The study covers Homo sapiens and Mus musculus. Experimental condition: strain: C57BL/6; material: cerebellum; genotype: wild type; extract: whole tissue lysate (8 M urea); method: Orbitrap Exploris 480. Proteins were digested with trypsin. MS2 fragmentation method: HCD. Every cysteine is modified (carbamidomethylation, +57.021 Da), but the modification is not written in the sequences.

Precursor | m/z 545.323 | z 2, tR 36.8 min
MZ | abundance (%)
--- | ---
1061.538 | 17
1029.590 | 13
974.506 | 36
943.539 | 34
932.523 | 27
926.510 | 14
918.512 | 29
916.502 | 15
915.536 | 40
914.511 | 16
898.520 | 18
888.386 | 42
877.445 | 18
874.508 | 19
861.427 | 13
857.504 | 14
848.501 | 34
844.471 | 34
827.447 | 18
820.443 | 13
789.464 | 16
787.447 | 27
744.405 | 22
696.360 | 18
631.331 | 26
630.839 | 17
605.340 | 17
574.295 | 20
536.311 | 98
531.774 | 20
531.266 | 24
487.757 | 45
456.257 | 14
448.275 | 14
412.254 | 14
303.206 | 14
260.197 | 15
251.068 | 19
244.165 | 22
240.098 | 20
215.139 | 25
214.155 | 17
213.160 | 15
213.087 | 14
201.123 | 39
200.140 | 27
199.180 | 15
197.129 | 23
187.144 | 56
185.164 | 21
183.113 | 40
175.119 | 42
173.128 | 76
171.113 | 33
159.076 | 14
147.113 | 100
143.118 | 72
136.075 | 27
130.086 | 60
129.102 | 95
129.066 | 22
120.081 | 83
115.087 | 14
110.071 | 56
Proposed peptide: QLFRIEGVK
Conf.: 0.95
Next best: -
Mods: none | Chemical formula: C50H84N14O13 | Share of listed intensity explained: 28% | Backbone bonds with an ion: 4 of 8 | Neutral mass: 1088.631 Da | Stretches of unproven order: Q1-L2, F3-E6
Fragment assignments: 120.081 imm. F; 129.102 y1-18; 130.086 y1-17; 147.113 y1; 214.155 a2; 303.206 y3; 456.257 int(RIEG); 787.447 b6; 827.447 b7-17; 844.471 b7; 848.501 y7; 926.510 b8-17; 943.539 b8